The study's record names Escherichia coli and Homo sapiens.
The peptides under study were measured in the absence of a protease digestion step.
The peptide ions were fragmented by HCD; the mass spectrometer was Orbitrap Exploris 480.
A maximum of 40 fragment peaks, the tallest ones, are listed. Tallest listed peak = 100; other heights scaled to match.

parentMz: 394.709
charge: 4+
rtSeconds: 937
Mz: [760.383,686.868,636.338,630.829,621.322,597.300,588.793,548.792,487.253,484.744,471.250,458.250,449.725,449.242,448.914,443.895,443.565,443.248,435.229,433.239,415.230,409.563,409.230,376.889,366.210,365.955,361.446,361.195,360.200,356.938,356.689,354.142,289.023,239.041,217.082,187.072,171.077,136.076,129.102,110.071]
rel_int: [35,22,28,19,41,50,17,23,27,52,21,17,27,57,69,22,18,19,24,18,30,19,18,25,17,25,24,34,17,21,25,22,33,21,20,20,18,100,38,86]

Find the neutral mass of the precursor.
The expression (m/z − 1.00728) × 4 evaluates to 1574.807 Da.

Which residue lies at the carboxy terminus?
A, alanine.

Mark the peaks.
* 217.082 = b(2) +TD
* 354.142 = b(3) +H
* 760.383 = b(6) +IRH
* 484.744 = b(8)(2+) +HA
* 548.792 = b(9)(2+) +K
* 686.868 = b(11)(2+) +YL
* 458.250 = b(11)(3+)
* 187.072 = y(2)-NH3
* 621.322 = b(10)-H2O(2+)
* 110.071 = imm. H
* 136.076 = imm. Y

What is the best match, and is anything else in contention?
TDHIRHHAKYLNA
Est. probability: 99%